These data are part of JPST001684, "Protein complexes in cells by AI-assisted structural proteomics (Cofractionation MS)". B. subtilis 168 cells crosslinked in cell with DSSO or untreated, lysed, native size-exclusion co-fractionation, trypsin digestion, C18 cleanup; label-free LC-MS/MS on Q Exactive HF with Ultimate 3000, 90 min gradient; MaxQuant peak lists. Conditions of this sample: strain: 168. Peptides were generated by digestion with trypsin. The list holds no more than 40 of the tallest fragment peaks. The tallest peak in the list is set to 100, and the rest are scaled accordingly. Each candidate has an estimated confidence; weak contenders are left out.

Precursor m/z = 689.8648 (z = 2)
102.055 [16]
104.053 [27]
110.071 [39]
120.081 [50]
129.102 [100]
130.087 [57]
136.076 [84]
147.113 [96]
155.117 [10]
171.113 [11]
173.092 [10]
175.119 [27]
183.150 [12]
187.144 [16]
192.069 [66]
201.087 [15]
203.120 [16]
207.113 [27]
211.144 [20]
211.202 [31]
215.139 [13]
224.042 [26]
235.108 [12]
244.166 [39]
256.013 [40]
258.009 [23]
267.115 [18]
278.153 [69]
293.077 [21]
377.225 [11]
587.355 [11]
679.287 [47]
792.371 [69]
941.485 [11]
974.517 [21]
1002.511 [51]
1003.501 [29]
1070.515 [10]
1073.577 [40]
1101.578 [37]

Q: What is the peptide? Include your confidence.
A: RFMEDIPLVMK [99%]

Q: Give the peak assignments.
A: {"imm. E": 102.055, "imm. M": 104.053, "imm. F": 120.081, "y1-H2O": 129.102, "y1-NH3": 130.087, "y1": 147.113, "y2": 278.153, "y3": 377.225, "y5": 587.355, "b5": 679.287, "b6": 792.371, "a8": 974.517, "b8": 1002.511, "a9": 1073.577, "b9": 1101.578}

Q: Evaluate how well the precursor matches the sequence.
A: Theoretical m/z 689.8647; mass error +0.1 ppm.

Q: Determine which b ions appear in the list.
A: b5, b6, b8 and b9.

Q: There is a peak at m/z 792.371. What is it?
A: The peak at m/z 792.371 is the ion b6, which here means the first 6 residues (RFMEDI), charge 1+.